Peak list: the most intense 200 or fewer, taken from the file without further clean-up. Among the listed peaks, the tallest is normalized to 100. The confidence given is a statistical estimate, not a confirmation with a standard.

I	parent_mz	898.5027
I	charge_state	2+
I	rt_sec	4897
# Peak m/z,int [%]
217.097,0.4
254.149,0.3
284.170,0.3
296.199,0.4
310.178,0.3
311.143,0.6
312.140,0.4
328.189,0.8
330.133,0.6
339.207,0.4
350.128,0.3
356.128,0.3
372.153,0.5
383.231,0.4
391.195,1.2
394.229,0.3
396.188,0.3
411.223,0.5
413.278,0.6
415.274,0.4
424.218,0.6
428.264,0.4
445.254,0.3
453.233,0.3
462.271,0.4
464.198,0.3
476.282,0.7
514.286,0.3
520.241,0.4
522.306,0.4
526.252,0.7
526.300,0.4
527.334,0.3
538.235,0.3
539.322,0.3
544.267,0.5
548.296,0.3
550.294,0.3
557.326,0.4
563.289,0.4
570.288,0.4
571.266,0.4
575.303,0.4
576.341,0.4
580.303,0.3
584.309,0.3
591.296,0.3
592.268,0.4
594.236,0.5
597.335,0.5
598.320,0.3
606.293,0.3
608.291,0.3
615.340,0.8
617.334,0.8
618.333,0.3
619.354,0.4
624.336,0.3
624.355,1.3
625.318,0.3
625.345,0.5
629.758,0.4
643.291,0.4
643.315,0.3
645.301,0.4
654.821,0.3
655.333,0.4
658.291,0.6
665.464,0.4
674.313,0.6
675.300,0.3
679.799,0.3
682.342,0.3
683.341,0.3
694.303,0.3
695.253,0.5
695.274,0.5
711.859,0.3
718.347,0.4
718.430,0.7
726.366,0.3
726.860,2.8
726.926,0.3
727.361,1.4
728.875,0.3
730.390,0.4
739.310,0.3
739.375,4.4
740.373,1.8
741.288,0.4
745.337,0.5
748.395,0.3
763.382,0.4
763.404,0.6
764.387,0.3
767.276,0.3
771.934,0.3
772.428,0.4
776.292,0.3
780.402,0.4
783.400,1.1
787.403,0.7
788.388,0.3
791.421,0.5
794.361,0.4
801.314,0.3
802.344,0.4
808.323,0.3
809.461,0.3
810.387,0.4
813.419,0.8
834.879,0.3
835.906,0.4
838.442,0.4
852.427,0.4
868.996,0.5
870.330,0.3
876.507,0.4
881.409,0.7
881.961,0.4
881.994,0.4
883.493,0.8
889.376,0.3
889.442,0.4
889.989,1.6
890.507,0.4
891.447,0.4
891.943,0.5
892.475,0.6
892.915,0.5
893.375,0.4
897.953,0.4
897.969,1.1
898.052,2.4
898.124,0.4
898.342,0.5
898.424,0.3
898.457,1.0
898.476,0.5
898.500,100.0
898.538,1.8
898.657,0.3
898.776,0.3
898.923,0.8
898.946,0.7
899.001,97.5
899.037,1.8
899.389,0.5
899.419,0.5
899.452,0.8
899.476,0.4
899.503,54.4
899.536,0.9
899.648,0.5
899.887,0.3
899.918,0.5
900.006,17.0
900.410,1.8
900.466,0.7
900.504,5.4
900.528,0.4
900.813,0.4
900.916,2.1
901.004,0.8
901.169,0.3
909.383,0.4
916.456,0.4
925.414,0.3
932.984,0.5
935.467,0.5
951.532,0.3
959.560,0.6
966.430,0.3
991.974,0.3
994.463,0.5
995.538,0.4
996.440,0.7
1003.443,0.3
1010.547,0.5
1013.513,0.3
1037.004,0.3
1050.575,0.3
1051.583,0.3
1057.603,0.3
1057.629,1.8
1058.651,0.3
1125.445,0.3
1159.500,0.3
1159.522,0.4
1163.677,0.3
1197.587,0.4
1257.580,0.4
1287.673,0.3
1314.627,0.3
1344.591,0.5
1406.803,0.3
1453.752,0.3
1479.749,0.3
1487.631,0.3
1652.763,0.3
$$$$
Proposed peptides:
1. GPVRVDDVLVLLESER (highly likely)
Modified residues: none; Calculated mass: 1794.9840 Da; Error: +3.8 ppm; Intensity explained: 30%; Cleavages seen: 9 of 15; Neutral mass: 1794.991 Da; Residues whose order the peaks leave open: G1-V3, R4-V5, V10-L11, S14-R16
Fragment ions:
- b3, 254.149
- y3, 391.195
- y4, 520.241
- b6, 624.355
- b7, 739.375
- b7 M+1, 740.373
- y13^2, 771.934
- b8, 838.442
- p-NH3^2, 889.989
- p^2, 898.500
- b9, 951.532
- y9, 1057.629
- b11, 1163.677
- y11, 1287.673

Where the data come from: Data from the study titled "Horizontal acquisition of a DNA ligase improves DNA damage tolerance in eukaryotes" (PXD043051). The sample was prepared from Adineta vaga. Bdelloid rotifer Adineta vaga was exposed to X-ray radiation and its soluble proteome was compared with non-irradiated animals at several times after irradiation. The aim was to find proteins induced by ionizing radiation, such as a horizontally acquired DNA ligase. The sample: material: whole animal soluble protein extract. The proteins were cleaved with trypsin. Instrument for these spectra: timsTOF Pro.